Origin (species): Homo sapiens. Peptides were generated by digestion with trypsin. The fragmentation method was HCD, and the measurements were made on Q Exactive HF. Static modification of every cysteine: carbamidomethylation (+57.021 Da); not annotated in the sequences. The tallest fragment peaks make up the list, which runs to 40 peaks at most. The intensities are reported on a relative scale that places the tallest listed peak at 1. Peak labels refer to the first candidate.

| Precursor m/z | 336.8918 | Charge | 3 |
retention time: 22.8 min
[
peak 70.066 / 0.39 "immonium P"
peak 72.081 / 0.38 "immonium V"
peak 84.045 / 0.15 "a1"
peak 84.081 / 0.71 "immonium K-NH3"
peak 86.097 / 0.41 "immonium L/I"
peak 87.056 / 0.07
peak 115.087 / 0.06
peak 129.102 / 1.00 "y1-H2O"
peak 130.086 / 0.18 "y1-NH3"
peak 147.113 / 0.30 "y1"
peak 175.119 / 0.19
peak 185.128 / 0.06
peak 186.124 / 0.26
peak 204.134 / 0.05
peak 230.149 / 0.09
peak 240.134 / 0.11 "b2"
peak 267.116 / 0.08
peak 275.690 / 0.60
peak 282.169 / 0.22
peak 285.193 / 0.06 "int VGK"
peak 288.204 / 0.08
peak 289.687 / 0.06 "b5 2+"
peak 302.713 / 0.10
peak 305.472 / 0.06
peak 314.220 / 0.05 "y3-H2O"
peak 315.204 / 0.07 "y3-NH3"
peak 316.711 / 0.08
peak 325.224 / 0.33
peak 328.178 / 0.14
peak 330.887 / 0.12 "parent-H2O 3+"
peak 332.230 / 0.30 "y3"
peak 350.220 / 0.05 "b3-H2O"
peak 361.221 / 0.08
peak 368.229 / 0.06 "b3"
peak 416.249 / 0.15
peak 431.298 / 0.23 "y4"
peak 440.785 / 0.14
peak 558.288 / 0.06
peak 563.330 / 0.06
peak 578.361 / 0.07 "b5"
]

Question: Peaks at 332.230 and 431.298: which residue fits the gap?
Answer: Between the peaks lies a gap of 99.068, matching valine (V), for which the residue mass is 99.068.

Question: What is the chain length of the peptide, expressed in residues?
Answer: Its length is 9 residues.

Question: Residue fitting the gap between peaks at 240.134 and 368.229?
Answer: Observed difference: 128.095. Matching residue: lysine (K). Residue mass: 128.095.

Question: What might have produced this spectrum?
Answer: [Gln->pyro-Glu]-QKKPLVGKK
Estimated confidence: very high
Could also be: none

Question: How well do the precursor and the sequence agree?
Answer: The error is +4.4 ppm, given a calculated m/z of 336.8903.

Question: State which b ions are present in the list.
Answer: b2, b3 and b5.

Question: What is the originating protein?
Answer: Large ribosomal subunit protein uL4 (RPL4, P36578), residues 392 to 400.

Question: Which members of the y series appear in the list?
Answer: y1, y3 and y4.